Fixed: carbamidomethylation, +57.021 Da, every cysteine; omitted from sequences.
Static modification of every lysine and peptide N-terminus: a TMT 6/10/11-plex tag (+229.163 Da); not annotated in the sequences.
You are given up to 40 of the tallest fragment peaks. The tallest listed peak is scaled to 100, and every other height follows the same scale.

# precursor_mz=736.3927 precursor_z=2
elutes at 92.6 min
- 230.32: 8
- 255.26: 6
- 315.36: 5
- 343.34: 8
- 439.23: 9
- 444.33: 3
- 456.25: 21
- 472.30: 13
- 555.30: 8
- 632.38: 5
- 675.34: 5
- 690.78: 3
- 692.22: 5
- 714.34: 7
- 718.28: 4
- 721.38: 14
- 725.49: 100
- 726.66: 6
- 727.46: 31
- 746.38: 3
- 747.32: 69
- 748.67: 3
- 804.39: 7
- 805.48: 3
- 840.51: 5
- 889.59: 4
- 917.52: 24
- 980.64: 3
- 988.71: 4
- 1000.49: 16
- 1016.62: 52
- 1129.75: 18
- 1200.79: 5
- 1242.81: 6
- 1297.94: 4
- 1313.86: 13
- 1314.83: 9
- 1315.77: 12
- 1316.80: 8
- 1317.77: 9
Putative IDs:
* LECDGLVPSPR (99%)
Elemental formula: C60[13C]4H107N16[15N]O20S; From protein: Tip elongation aberrant protein 1 (PAPYR_7034, A0ABQ8UDT9); Residues: 264-274; Measured neutral mass: 1470.771 Da; Order taken from the database: P8-S9, P10-R11
Assigned peaks:
- 230.32: 8 ?
- 255.26: 6 y(2)-NH3
- 315.36: 5 a(1)
- 343.34: 8 b(1)
- 439.23: 9 y(4)-NH3
- 444.33: 3 a(2)
- 456.25: 21 y(4)
- 472.30: 13 b(2)
- 555.30: 8 y(5)
- 632.38: 5 b(3)
- 675.34: 5 ?
- 690.78: 3 ?
- 692.22: 5 ?
- 714.34: 7 ?
- 718.28: 4 ?
- 721.38: 14 ?
- 725.49: 100 y(7)
- 726.66: 6 y(7) iso1
- 727.46: 31 precursor-H2O 2+
- 746.38: 3 ?
- 747.32: 69 b(4)
- 748.67: 3 ?
- 804.39: 7 b(5)
- 805.48: 3 b(5) iso1
- 840.51: 5 y(8)
- 889.59: 4 ?
- 917.52: 24 b(6)
- 980.64: 3 ?
- 988.71: 4 ?
- 1000.49: 16 y(9)
- 1016.62: 52 b(7)
- 1129.75: 18 ?
- 1200.79: 5 b(9)
- 1242.81: 6 ?
- 1297.94: 4 ?
- 1313.86: 13 ?
- 1314.83: 9 ?
- 1315.77: 12 ?
- 1316.80: 8 ?
- 1317.77: 9 ?

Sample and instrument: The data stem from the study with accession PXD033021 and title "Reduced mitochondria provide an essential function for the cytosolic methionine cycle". Sample source (organism): Paratrimastix pyriformis. The proteins underwent trypsin digestion. MS instrument: Orbitrap Fusion | fragmentation: CID. Fragment tolerance: 0.5 m/z.